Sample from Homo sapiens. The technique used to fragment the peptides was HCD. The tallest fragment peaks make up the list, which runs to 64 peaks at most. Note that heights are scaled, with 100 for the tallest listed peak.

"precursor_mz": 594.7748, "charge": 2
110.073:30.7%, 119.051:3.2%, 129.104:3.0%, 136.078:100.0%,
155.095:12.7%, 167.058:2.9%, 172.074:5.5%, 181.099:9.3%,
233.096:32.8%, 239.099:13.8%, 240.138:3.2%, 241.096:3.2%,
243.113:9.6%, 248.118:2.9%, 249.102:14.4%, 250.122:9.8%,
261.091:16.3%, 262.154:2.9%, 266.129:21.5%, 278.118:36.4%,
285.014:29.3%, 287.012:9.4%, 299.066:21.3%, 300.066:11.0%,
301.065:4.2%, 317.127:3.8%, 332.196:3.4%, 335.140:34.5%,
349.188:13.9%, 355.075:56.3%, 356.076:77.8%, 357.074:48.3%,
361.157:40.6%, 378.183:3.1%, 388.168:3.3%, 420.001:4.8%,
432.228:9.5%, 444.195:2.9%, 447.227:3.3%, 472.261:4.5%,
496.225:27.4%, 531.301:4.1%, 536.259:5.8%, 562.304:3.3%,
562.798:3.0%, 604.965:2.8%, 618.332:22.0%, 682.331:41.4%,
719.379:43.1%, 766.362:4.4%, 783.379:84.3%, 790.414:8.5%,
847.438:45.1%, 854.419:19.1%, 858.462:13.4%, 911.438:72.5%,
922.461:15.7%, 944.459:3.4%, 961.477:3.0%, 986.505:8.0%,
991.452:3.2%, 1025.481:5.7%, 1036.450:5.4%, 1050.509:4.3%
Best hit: YNGATSVM[+15.9949]SSR (firm)
Modifications: oxidation on M8; Formula: C47H77N15O19S; Precursor error: +9.2 ppm; Source protein: Claudin-10 (CLDN10, P78369); Measured neutral mass: 1187.535 Da; Order not fixed by the main ion series: S6-V7, S10-R11
Fragment matches:
ion	m/z
imm(Y)	136.078
int. NG	172.074
int. NGA	243.113
a2	250.122
b2-NH3	261.091
y2	262.154
b2	278.118
b3-H2O	317.127
b3	335.140
y3	349.188
b4-H2O	388.168
y4-CH4SO	432.228
y4	496.225
y6-CH4SO	618.332
y6	682.331
y7-CH4SO	719.379
y7	783.379
y8-CH4SO	790.414
y9-CH4SO	847.438
y8	854.419
y9	911.438
y10-CH4SO	961.477
y10	1025.481